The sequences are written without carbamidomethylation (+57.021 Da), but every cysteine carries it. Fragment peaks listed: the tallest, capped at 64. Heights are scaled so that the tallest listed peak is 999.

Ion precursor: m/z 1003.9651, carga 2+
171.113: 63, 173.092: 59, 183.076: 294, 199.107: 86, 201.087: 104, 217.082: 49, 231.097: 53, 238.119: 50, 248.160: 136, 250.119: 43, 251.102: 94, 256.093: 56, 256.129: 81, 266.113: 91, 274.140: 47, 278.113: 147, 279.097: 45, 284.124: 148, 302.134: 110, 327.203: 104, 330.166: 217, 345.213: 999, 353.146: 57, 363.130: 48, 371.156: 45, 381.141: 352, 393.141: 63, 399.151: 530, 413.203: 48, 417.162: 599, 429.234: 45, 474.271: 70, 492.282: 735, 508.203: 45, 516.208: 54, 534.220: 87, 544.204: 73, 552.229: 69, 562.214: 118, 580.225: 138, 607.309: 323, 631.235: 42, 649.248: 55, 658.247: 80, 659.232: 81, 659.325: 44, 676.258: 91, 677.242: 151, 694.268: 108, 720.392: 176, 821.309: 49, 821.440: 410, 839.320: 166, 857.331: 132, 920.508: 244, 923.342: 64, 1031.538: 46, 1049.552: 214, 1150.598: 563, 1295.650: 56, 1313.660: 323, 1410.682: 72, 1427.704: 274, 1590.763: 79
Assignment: (ac)-TGTDYNYTEVTIDFPTK (confidence 0.85)
Modified residues: acetylation on the N-terminus
Precursor error: -0.0 ppm
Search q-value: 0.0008
Protein match: Hypothetical lipoprotein (Fjoh_5006, A5F9W8)
Taxon: Flavobacterium johnsoniae
Neutral mass: 2005.916 Da
Order taken from the database: T1-G2, T16-K17
Fragment ions: y2 (248.160), y3 (345.213), y4 (492.282), y5 (607.309), y6 (720.392), y7 (821.440), y8 (920.508), y9 (1049.552), y10 (1150.598), y11 (1313.660), y12 (1427.704), y13 (1590.763), b2 (201.087), b3 (302.134), b4 (417.162), b5 (580.225), b6 (694.268), b7 (857.331), y3-H2O (327.203), y4-H2O (474.271), y9-H2O (1031.538), y11-H2O (1295.650), y12-NH3 (1410.682), b2-H2O (183.076), b3-H2O (284.124), b4-H2O (399.151), b5-H2O (562.214), b6-H2O (676.258), b6-NH3 (677.242), b7-H2O (839.320), a2 (173.092), a3 (274.140), a5 (552.229), internal-PT-CO (171.113), internal-PT (199.107), internal-TD (217.082), internal-TE (231.097), internal-YN-CO (250.119), internal-DY-CO (251.102), internal-YN (278.113), internal-DY (279.097), internal-TEV (330.166), internal-DYN (393.141), internal-VTID (429.234), internal-NYTE (508.203)

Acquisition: Organism: Flavobacterium johnsoniae UW101. Sample details: strain: UW101; extract: SDS-PAGE gel bands, trypsin digest. The protease here was trypsin. Spectra from Orbitrap Fusion Lumos.